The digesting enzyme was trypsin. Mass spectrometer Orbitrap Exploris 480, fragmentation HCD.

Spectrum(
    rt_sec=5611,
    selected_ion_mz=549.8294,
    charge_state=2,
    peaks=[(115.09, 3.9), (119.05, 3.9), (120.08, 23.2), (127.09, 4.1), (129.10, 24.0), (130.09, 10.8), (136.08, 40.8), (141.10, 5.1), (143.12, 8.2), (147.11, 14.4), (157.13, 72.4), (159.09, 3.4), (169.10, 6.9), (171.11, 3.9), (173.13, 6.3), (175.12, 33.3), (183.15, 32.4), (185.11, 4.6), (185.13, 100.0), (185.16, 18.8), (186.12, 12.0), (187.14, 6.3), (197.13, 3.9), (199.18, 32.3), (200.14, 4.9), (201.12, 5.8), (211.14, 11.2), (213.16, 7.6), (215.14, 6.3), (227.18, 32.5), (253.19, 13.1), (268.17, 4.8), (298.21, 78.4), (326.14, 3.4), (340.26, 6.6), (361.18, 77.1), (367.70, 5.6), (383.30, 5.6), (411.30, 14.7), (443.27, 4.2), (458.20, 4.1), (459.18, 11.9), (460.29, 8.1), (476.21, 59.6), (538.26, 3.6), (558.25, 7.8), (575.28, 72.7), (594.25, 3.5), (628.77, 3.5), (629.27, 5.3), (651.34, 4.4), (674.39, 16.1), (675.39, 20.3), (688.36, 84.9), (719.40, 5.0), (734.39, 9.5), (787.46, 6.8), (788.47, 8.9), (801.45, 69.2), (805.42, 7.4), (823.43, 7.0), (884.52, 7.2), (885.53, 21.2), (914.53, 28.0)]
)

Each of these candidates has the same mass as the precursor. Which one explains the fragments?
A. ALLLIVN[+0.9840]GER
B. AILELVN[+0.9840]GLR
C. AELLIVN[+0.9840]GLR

ALLLIVN[+0.9840]GER, option A. For the b and y ions, the match counts are 10 for A, 5 for B and 1 for C.

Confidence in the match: almost certain
Fragment annotation: a_2 157.13, y_1 175.12, b_2 185.13, int LL-CO 199.18, int IV 213.16, int LL 227.18, b_3 298.21, int LLL 340.26, y_3 361.18, a_4 383.30, b_4 411.30, y_4-H2O 458.20, y_4-NH3 459.18, y_4 476.21, y_5-NH3 558.25, y_5 575.28, y_6 688.36, y_7 801.45, y_8 914.53